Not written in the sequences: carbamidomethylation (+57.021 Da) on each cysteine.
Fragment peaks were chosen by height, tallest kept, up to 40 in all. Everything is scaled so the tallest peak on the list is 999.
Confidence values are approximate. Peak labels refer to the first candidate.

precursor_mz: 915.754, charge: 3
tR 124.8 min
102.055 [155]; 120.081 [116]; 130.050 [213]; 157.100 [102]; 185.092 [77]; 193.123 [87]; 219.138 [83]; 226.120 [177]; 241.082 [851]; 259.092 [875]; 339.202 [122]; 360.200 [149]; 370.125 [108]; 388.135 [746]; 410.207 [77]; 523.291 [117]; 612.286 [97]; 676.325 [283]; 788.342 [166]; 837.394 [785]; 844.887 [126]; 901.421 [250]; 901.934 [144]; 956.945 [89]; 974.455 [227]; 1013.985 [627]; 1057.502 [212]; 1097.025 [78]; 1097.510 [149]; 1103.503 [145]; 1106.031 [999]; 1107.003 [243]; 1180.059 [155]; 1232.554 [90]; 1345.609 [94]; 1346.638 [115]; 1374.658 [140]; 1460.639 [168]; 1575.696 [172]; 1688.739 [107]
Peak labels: 102.06 a1; 120.08 imm F; 130.05 b1; 185.09 internal PS; 226.12 internal PQ; 241.08 b2-18; 259.09 b2; 339.20 internal PQL; 360.20 y3; 370.13 b3-18; 388.14 b3; 410.21 internal PSPQ; 523.29 internal PSPQL; 612.29 y5; 788.34 y13^2; 837.39 y7; 844.89 y14^2; 901.42 y15^2; 956.95 y16-17^2; 974.46 y8; 1013.99 y17^2; 1057.50 b9; 1097.03 y19-18^2; 1097.51 y19-17^2; 1103.50 y9; 1106.03 y19^2; 1232.55 y10; 1345.61 y11; 1460.64 y12; 1575.70 y13; 1688.74 y14
Interpretation: [+42.0106]-SEEFPSPQLIDDLEEHPQHDNAR
Confidence in the match: 99%
Modified residues: acetylation on the N-terminus; Calculated mass: 2744.2314 Da; Bonds covered: 16 of 22; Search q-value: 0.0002; Precursor neutral mass: 2744.240 Da; Order not fixed by the main ion series: P5-S6, P7-Q8, P17-Q18, H19-D20, N21-R23

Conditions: The sample derives from Saccharomyces cerevisiae. Protein digestion was performed with trypsin. Instrument for these spectra: Orbitrap Exploris 480.